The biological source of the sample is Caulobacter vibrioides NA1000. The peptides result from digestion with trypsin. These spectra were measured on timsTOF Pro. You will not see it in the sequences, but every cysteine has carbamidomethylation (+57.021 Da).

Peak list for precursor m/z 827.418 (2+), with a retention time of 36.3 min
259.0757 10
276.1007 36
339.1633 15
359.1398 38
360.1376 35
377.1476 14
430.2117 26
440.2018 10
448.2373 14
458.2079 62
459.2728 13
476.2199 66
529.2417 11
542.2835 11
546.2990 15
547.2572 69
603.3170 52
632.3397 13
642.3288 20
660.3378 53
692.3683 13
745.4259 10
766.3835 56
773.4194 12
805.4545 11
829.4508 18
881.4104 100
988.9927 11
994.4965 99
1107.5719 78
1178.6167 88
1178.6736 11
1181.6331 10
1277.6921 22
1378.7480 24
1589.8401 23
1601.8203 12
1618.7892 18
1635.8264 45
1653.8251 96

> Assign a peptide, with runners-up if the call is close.
M(ox)QTVALIDYGSGNLR
Chance of being right: 99%

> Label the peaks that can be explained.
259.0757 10 b2-NH3
276.1007 36 b2
339.1633 15 n/a
359.1398 38 b3-H2O
360.1376 35 n/a
377.1476 14 b3
430.2117 26 n/a
440.2018 10 n/a
448.2373 14 n/a
458.2079 62 b4-H2O
459.2728 13 y4
476.2199 66 b4
529.2417 11 b5-H2O
542.2835 11 n/a
546.2990 15 y5
547.2572 69 b5
603.3170 52 y6
632.3397 13 a6
642.3288 20 b6-H2O
660.3378 53 b6
692.3683 13 n/a
745.4259 10 a7
766.3835 56 y7
773.4194 12 b7
805.4545 11 n/a
829.4508 18 n/a
881.4104 100 y8
988.9927 11 n/a
994.4965 99 y9
1107.5719 78 y10
1178.6167 88 y11
1178.6736 11 n/a
1181.6331 10 n/a
1277.6921 22 y12
1378.7480 24 y13
1589.8401 23 n/a
1601.8203 12 n/a
1618.7892 18 n/a
1635.8264 45 n/a
1653.8251 96 p

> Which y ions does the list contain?
y4, y5, y6, y7, y8, y9, y10, y11, y12 and y13.

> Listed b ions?
b2, b3, b4, b5, b6 and b7.

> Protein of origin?
Imidazole glycerol phosphate synthase subunit HisH (hisH, Q9A231), residues 1 to 15.

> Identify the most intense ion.
m/z 881.4104: y8, the last 8 residues (DYGSGNLR), charge 1+.